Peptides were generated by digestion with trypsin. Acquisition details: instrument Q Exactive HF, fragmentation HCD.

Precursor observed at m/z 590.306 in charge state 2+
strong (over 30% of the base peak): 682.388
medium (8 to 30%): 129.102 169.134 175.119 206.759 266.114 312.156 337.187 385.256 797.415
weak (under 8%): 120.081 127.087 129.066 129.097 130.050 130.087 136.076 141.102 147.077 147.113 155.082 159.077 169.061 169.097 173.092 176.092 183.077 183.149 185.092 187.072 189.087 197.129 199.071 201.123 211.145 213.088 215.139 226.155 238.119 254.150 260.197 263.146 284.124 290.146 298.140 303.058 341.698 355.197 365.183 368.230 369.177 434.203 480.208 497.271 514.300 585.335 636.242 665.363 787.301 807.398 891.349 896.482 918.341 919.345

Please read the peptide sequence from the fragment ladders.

Precursor m/z = 590.306, charge = 2+, neutral mass = 1178.597 Da.

Here is the y series, read from the C-terminus and starting from water plus a proton (19.018):
y1 175.119: +156.101 = R
y3 385.256: +210.137 = a gap (could be L/I + P, in either order)
y4 514.300: +129.044 = E
y5 585.335: +71.035 = A
y6 682.388: +97.053 = P
y7 797.415: +115.027 = D
y8 896.482: +99.067 = V
Final y -> MH+: 283.12 = a gap (could be P + W, in either order)

Stepping through the b ions from the N-terminus, beginning from a proton (1.007):
b(n) 187.072: +186.065 = a gap (could be W, or A + D, or E + G, in either order)
b(n) 284.124: +97.052 = P

Reading, N- to C-terminus: (186.065 Da)PVDPAE(210.137 Da)R (unresolved stretches are given as masses).

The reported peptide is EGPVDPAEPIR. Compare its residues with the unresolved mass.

Gap 186.065 -> EG (186.064)
Gap 210.137 -> PI (210.137)
Total: 1178.593 Da calculated, 1178.597 Da from the precursor.

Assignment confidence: confident
Peak annotations: {"int GP-CO": 127.087, "int PA-CO": 141.102, "int GP": 155.082, "a2": 159.077, "b2-H2O": 169.061, "int PA": 169.097, "int PV-CO": 169.134, "y1": 175.119, "int PI-CO": 183.149, "int DP-CO": 185.092, "b2": 187.072, "int PV": 197.129, "int PI": 211.145, "int DP": 213.088, "int GPV": 254.150, "b3-H2O": 266.114, "b3": 284.124, "int PAE": 298.140, "int PVD": 312.156, "y6^2+": 341.698, "b4-H2O": 365.183, "y3-NH3": 368.230, "int GPVD": 369.177, "y3": 385.256, "b5-H2O": 480.208, "y9^2+": 497.271, "y4": 514.300, "y5": 585.335, "y6-NH3": 665.363, "y6": 682.388, "y7": 797.415, "y8": 896.482}